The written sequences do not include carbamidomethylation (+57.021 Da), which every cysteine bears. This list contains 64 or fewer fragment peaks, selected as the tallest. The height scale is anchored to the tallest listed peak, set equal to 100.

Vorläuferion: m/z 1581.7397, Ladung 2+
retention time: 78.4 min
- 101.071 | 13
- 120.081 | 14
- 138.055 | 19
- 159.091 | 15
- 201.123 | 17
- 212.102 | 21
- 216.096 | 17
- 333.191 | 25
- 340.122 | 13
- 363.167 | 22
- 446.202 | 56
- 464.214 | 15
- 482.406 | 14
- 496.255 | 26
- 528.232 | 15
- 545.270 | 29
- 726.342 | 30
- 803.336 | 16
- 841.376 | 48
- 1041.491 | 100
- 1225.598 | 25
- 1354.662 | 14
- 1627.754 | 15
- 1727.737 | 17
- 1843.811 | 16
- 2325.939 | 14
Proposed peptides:
  FSQTVLGADSEALTDSWEALSLDTEYWK - 90%
Modifications: none
Protein: Rab3 GTPase-activating protein non-catalytic subunit (RAB3GAP2, Q9H2M9)
Location: 860-887
Organism: Homo sapiens
Neutral mass: 3161.465 Da
Order not shown by the fragments: F1-Q3, V5-L13, T14-D15, S16-W17, A19-L20, S21-L22, T24-E25, W27-K28
Annotation:
y(8) 1041.491
b(4)-H2O 446.202
y(6) 841.376
y(5) 726.342
b(5)-H2O 545.270
y(3) 496.255
y(10) 1225.598
y(2) 333.191
b(3) 363.167
int SQ 216.096
int TV 201.123
y(15) 1843.811
y(13) 1627.754
imm W 159.091
b(4) 464.214
imm F 120.081
y(11) 1354.662
imm Q 101.071

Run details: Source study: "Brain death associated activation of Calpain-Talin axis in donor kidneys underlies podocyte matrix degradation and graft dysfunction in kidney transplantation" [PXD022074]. The material is from Homo sapiens. The study asks whether proteolytic degradation of podocyte cytoskeletal proteins in kidneys donated after brain death relates to post-transplant graft dysfunction. Pooled donor kidney biopsies from suboptimal and good outcome groups were separated by SDS-PAGE, and gel lanes were cut into slices for protein topography and migration analysis (PROTOMAP). Each pool was run in two aliquot lanes. Biopsies homogenised in RIPA with inhibitors; pools of five per outcome separated by SDS-PAGE, lanes cut into horizontal slices, in-gel reduction, alkylation and trypsin digestion; nano-UHPLC-MS/MS on Q Exactive HF, label-free. Conditions of this sample: run type: fraction series; material: kidney cortex biopsy, pooled; fraction: gel slice 06. Proteins were subjected to digestion with trypsin. MS used: Q Exactive HF.